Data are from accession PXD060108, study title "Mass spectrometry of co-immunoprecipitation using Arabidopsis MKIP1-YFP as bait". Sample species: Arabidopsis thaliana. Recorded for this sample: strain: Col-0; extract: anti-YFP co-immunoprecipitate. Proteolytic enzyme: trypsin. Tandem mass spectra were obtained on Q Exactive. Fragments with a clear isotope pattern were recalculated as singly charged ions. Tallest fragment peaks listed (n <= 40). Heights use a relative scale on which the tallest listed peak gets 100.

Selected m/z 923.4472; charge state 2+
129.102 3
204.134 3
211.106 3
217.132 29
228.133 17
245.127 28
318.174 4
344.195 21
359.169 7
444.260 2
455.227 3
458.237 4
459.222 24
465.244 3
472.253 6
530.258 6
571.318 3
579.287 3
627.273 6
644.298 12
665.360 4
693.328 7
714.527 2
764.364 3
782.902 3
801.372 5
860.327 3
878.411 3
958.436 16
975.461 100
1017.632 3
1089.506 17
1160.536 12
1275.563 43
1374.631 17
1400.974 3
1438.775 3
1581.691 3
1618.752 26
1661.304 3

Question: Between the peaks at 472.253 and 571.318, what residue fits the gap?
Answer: The distance between the peaks is 99.065, which fits the residue mass of valine (V), 99.068.

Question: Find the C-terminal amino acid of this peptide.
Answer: K = lysine.

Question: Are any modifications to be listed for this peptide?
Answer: The answer is no.

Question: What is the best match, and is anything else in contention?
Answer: INPFVDANPNANNFNGK
Confidence: 99%

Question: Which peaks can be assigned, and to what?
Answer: y1-H2O+ 129.102, y2+ 204.134, b2-NH3+ 211.106, int PF-CO 217.132, b2+ 228.133, int PF 245.127, y3+ 318.174, int PFV 344.195, int NPF 359.169, a4+ 444.260, b4-NH3+ 455.227, int NPFV 458.237, int PFVD 459.222, y4+ 465.244, b4+ 472.253, int PFVDA 530.258, b5+ 571.318, y5+ 579.287, int PFVDAN 644.298, y6+ 693.328, y7+ 764.364, y15-NH3++ 801.372, y8+ 878.411, y9-NH3+ 958.436, y9+ 975.461, y10+ 1089.506, y11+ 1160.536, y12+ 1275.563, y13+ 1374.631, y15+ 1618.752

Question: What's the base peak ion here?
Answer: The signal at m/z 975.461 corresponds to y9+, namely the last 9 residues (PNANNFNGK), charge 1+.

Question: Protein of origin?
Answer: Cellulose synthase A catalytic subunit 1 [UDP-forming] (CESA1, O48946), residues 1061 to 1077 (shared; other genes: 1).